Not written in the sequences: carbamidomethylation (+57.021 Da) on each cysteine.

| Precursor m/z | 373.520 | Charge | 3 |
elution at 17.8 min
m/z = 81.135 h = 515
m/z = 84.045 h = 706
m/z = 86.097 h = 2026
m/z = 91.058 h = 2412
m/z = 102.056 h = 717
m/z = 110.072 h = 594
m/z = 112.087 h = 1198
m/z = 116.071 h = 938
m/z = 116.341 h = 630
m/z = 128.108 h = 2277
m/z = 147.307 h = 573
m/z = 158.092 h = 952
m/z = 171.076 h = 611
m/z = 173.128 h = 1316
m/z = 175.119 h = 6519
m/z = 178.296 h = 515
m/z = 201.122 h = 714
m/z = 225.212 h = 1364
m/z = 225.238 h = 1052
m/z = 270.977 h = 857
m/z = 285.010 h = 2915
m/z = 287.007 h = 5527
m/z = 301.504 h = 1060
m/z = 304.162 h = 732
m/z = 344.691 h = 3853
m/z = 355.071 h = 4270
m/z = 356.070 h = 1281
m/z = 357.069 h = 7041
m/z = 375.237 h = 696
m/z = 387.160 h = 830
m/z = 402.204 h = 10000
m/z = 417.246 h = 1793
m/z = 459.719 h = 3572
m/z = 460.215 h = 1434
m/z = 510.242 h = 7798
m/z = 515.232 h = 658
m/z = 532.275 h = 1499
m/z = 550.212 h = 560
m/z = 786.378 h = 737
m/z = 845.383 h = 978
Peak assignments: 175.119 (y1+ +R); 304.162 (y2+ +E); 417.246 (y3+ +L); 532.275 (y4+ +D); 344.691 (y5++ +R); 402.204 (y6++ +D); 459.719 (y7++ +D); 510.242 (y8++ +T); 201.122 (b2+ +VT); 158.092 (y1-NH3+); 786.378 (y6-NH3+); 173.128 (a2+); 387.160 (int(DDR)); 84.045 (immonium E-H2O); 86.097 (immonium L/I); 102.056 (immonium E); 112.087 (immonium R-NH3)
Shortlist:
1. VTDDRDLER 0.99
Chemical formula: C44H75N15O19; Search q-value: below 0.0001; Measured neutral mass: 1117.538 Da

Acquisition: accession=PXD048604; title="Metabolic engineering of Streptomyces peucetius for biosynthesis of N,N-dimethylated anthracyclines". Source species: Streptomyces peucetius subsp. caesius. Digestion protease: trypsin. Fragment spectra were generated by HCD and measured on Q Exactive HF.